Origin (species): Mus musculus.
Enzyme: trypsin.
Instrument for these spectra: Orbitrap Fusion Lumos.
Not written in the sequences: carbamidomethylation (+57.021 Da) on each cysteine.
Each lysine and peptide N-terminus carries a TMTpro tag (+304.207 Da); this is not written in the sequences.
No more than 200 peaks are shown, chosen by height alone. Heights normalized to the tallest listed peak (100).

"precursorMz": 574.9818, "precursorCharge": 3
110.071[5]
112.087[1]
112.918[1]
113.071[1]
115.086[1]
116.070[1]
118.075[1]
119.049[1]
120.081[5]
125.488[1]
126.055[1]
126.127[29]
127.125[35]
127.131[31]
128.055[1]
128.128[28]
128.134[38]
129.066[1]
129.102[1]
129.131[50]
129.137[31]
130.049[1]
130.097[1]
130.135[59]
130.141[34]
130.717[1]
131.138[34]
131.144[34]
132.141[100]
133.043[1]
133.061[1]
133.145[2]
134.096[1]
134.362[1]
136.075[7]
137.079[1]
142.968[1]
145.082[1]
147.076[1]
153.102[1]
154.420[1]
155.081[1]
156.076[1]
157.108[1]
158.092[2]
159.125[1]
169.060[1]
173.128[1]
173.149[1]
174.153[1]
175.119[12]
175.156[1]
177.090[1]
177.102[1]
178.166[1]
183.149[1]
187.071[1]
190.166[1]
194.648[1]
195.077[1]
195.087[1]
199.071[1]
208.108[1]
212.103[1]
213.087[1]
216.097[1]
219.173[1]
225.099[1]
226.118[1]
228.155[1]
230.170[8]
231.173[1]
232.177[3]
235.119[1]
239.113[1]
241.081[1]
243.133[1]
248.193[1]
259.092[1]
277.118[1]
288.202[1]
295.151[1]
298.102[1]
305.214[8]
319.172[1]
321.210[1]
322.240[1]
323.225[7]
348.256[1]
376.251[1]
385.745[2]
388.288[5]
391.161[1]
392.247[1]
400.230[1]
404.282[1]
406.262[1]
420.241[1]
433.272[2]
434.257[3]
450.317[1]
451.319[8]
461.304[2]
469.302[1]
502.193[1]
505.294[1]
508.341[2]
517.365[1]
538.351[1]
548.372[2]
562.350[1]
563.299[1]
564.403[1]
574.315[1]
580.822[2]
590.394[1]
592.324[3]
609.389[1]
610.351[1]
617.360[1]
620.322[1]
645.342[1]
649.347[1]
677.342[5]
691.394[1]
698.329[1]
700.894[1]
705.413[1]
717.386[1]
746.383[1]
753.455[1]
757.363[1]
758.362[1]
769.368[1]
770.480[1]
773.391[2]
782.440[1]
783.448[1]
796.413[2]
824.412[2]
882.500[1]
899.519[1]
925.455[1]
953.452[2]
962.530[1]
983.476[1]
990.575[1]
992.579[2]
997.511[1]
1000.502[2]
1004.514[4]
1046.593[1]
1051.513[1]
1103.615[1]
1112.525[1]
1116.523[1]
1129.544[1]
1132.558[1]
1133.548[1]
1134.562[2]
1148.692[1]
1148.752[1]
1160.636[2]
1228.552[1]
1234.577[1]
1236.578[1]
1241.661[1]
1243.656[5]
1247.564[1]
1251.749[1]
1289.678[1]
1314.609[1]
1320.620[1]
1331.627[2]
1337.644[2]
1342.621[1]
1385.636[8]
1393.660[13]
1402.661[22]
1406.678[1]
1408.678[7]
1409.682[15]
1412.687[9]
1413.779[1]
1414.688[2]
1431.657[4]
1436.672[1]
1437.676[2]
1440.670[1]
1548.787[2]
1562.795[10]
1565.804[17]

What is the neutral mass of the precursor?
1721.924 Da, where the mass equals 3 times (m/z − 1.00728).

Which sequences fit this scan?
EEGGFEYKR
Estimated probability: 99%
Other candidates: none close

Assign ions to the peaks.
175.119 (y1); 770.480 (y3); 385.745 (y3++); 899.519 (y4); 1046.593 (y5); 1103.615 (y6); 1160.636 (y7); 580.822 (y7++); 1289.678 (y8); 645.342 (y8++); 434.257 (b1); 563.299 (b2); 620.322 (b3); 677.342 (b4); 824.412 (b5); 953.452 (b6); 1116.523 (b7); 157.108 (y1-H2O); 158.092 (y1-NH3); 590.394 (y2-NH3); 753.455 (y3-NH3); 882.500 (y4-NH3); 406.262 (a1); 592.324 (a3); 649.347 (a4); 796.413 (a5); 925.455 (a6); 391.161 (int(EGGF)); 112.087 (immonium R-NH3); 120.081 (immonium F); 136.075 (immonium Y); 305.214 (cleaved tag); 126.127 (tag reporter); 127.125 (tag reporter); 127.131 (tag reporter); 128.128 (tag reporter); 128.134 (tag reporter); 129.131 (tag reporter); 129.137 (tag reporter); 130.135 (tag reporter); 130.141 (tag reporter); 131.138 (tag reporter); 131.144 (tag reporter); 132.141 (tag reporter); 133.145 (tag reporter); 137.079 (immonium Y isotope)

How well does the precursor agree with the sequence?
Calculated m/z 574.9817 implies an error of +0.1 ppm.